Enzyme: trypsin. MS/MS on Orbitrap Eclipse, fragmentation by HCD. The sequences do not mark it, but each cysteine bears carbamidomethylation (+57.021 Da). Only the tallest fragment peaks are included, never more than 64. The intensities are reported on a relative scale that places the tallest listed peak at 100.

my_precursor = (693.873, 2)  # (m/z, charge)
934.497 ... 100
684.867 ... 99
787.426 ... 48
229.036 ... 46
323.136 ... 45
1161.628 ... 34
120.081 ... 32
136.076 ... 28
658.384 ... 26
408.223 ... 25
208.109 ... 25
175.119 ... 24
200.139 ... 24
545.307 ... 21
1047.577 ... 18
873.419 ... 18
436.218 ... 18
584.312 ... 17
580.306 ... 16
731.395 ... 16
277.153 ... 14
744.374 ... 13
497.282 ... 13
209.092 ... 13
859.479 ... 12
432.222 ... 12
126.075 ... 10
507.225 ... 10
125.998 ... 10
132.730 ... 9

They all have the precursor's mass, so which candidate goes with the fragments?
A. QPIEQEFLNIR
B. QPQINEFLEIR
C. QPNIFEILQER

Option C, QPNIFEILQER.

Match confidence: secure
Assigned peaks: y(7) at 934.497; parent-H2O²⁺ at 684.867; y(6) at 787.426; b(3)-NH3 at 323.136; y(9) at 1161.628; imm F at 120.081; y(5) at 658.384; b(2)-H2O at 208.109; y(1) at 175.119; y(4) at 545.307; y(8) at 1047.577; b(4)-NH3 at 436.218; b(2)-NH3 at 209.092; y(3) at 432.222